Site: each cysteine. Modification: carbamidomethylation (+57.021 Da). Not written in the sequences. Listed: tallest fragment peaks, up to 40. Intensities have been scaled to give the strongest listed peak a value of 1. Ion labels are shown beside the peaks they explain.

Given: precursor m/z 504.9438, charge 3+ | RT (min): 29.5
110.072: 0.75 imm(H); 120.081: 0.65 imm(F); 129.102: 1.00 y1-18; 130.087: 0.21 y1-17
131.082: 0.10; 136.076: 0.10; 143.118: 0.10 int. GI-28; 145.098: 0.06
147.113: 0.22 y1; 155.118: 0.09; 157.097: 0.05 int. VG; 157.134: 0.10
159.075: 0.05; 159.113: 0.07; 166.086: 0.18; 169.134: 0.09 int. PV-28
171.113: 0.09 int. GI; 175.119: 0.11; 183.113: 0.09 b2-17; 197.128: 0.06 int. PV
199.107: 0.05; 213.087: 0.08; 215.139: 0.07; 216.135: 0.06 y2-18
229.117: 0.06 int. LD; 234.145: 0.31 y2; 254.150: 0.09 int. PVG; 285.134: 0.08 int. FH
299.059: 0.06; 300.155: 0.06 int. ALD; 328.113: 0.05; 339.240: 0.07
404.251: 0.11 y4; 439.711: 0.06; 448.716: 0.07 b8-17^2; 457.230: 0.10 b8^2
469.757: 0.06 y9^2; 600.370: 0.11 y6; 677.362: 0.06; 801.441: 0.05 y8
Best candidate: KALDFHNSPVGISK - fairly confident
Modifications: none | Formula: C68H109N19O20 | Precursor error: -0.0 ppm | Backbone bonds with an ion: 6 of 13 | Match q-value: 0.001 | Source protein: Collagen alpha-1(XI) chain (Col11a1, P20909) | Residues: 42-55 | Measured neutral mass: 1511.810 Da | Cleavage: one end was not made by the enzyme

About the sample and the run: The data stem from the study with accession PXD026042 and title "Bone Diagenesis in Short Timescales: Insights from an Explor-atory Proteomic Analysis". Organism(s): Rattus rattus. Experimental condition: material: limb bone; extract: acid-insoluble guanidine hydrochloride extract. Protease for the digest: trypsin. The instrument in this experiment was Q Exactive HF.